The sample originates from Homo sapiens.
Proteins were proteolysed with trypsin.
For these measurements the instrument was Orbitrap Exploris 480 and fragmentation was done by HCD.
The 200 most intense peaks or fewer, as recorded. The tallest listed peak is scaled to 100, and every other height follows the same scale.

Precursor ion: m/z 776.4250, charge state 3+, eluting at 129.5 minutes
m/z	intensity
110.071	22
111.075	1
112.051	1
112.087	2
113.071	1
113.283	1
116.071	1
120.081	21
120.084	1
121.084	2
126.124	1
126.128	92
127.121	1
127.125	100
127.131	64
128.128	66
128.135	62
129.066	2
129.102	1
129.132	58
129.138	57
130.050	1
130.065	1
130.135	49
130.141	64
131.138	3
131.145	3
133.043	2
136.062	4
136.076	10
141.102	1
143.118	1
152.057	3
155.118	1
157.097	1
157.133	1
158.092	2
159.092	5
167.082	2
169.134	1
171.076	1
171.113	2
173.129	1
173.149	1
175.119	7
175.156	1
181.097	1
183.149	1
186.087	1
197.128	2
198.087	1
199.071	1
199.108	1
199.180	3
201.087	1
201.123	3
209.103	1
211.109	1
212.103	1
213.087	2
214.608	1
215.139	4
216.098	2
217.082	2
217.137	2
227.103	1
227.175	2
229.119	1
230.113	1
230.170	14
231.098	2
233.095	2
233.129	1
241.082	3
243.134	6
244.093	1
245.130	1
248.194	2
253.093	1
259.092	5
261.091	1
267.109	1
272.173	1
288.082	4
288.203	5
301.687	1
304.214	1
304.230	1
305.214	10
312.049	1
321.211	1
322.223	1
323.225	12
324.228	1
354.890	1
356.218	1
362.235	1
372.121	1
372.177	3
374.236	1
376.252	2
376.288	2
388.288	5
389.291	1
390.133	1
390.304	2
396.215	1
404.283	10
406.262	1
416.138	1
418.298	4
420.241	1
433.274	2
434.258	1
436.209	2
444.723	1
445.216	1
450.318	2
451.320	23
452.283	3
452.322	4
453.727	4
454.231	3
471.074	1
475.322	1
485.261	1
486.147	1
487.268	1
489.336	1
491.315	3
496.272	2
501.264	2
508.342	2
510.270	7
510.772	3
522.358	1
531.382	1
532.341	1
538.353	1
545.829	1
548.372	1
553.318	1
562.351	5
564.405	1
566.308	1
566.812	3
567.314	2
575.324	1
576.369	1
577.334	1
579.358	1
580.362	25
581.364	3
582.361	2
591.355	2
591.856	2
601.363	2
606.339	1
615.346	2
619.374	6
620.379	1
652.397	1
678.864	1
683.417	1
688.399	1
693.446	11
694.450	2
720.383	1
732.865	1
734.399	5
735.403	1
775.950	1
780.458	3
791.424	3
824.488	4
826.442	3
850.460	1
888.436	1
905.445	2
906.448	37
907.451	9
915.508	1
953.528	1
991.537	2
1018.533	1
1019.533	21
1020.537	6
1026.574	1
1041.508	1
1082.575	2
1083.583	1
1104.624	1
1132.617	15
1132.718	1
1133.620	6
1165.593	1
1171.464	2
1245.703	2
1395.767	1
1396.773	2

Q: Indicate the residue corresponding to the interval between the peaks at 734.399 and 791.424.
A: Here the gap is 57.025, a match for glycine (G) with its residue mass of 57.021.

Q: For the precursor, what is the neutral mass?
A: A neutral mass of 2326.253 Da follows from (m/z − 1.00728) × 3.

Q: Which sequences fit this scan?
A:
1. [TMTpro]-VSQN[Deamidated]GDILIEEMIEK[TMTpro] (prob. 99%)

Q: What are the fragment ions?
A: 126.124: reporter ion | 126.128: reporter ion | 127.121: reporter ion | 127.125: reporter ion | 127.131: reporter ion | 128.128: reporter ion | 128.135: reporter ion | 129.132: reporter ion | 129.138: reporter ion | 130.135: reporter ion | 130.141: reporter ion | 131.138: reporter ion | 131.145: reporter ion | 288.082: internal-N[Deamidated]GD | 305.214: cleaved tag | 356.218: internal-LIE | 372.121: internal-EEM-H2O | 372.177: internal-IEE | 376.288: a_1 | 390.133: internal-EEM | 404.283: b_1 | 416.138: internal-QN[Deamidated]GD | 451.320: y_1 | 452.322: y_1 iso1 | 485.261: internal-LIEE | 491.315: b_2 | 562.351: y_2-H2O | 580.362: y_2 | 581.364: y_2 iso1 | 601.363: b_3-H2O | 619.374: b_3 | 620.379: b_3 iso1 | 693.446: y_3 | 694.450: y_3 iso1 | 734.399: b_4 | 735.403: b_4 iso1 | 791.424: b_5 | 824.488: y_4 | 888.436: b_6-H2O | 906.448: b_6 | 907.451: b_6 iso1 | 953.528: y_5 | 991.537: a_7 | 1019.533: b_7 | 1020.537: b_7 iso1 | 1082.575: y_6 | 1083.583: y_6 iso1 | 1104.624: a_8 | 1132.617: b_8 | 1133.620: b_8 iso1 | 1245.703: b_9